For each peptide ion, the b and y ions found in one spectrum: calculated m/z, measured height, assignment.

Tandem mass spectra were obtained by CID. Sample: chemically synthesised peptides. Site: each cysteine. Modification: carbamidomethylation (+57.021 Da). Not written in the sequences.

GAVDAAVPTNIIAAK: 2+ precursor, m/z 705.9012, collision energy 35
218.150 3 y2
228.134 4 b3
289.187 13 y3
343.161 20 b4
402.271 13 y4
414.198 33 b5
414.253 33 y8^2
485.235 152 b6
499.306 1 y10^2
515.355 4 y5
534.824 1 y11^2
584.304 509 b7
592.338 2 y12^2
629.398 5 y6
641.872 5 y13^2
677.390 1 y14^2
681.357 6 b8
730.446 7 y7
782.404 2 b9
827.499 999 y8
896.447 2 b10
926.567 205 y9
997.604 97 y10
1009.531 14 b11
1068.641 18 y11
1122.615 20 b12
1183.668 15 y12
1193.652 11 b13
1264.690 19 b14

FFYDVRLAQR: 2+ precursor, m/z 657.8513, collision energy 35
295.144 70 b2
303.178 16 y2
322.204 15 y5^2
371.738 999 y6^2
374.215 49 y3
429.251 24 y7^2
458.207 13 b3
471.248 6 b7^2
487.299 128 y4
506.766 16 b8^2
510.783 55 y8^2
570.795 9 b9^2
573.234 47 b4
584.317 51 y9^2
643.400 29 y5
672.303 6 b5
742.468 46 y6
828.404 56 b6
857.495 20 y7
941.488 18 b7
1012.525 42 b8
1020.559 33 y8
1140.584 130 b9
1167.627 14 y9

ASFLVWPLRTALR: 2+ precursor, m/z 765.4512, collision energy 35
288.203 475 y2
306.145 257 b3
359.240 166 y3
365.240 89 y6^2
413.767 110 y7^2
419.229 487 b4
460.288 367 y4
506.806 562 y8^2
518.297 430 b5
556.340 134 y9^2
586.335 90 b10^2
612.882 272 y10^2
616.389 333 y5
678.395 362 b12^2
686.417 437 y11^2
704.377 444 b6
729.473 999 y6
801.429 114 b7
826.526 648 y7
914.513 167 b8
1012.605 294 y8
1070.615 202 b9
1111.673 98 y9
1171.662 165 b10
1242.699 190 b11
1355.783 894 b12

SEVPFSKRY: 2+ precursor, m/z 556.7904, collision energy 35
182.081 8 y1
217.082 407 b2
277.158 1 y4^2
316.150 86 b3
338.182 40 y2
350.692 32 y5^2
399.219 856 y6^2
413.203 10 b4
448.753 992 y7^2
466.253 92 b8^2
466.277 92 y3
513.274 19 y8^2
553.309 13 y4
647.304 5 b6
700.378 82 y5
775.398 4 b7
797.430 999 y6
896.499 39 y7
931.500 5 b8